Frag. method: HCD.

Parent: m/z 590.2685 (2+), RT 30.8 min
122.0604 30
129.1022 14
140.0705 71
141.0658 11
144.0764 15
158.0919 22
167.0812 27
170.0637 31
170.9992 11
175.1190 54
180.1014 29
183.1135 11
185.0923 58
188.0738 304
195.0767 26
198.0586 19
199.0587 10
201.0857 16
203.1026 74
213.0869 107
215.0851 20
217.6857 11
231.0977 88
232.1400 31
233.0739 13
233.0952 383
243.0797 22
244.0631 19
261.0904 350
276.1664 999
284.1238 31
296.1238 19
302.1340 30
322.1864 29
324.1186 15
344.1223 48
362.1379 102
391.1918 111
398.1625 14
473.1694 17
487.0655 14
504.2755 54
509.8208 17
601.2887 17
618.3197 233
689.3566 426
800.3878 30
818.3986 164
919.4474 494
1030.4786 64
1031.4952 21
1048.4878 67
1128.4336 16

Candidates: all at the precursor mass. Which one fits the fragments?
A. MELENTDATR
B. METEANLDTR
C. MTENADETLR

B, which is METEANLDTR. Compare the matched b and y ions: 5 for A, 11 for B and 5 for C.

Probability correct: 0.99
Peak identities: 175.1190 -> y_1 +R | 276.1664 -> y_2 +T | 391.1918 -> y_3 +D | 504.2755 -> y_4 +L | 618.3197 -> y_5 +N | 689.3566 -> y_6 +A | 818.3986 -> y_7 +E | 919.4474 -> y_8 +T | 1048.4878 -> y_9 +E | 261.0904 -> b_2 +ME | 362.1379 -> b_3 +T | 158.0919 -> y_1-NH3 | 601.2887 -> y_5-NH3 | 800.3878 -> y_7-H2O | 1030.4786 -> y_9-H2O | 243.0797 -> b_2-H2O | 473.1694 -> b_4-H2O | 233.0952 -> a_2 | 201.0857 -> int(EA) | 203.1026 -> int(ET-CO) | 213.0869 -> int(ET-H2O) | 231.0977 -> int(ET) | 284.1238 -> int(TEA-H2O) | 302.1340 -> int(TEA)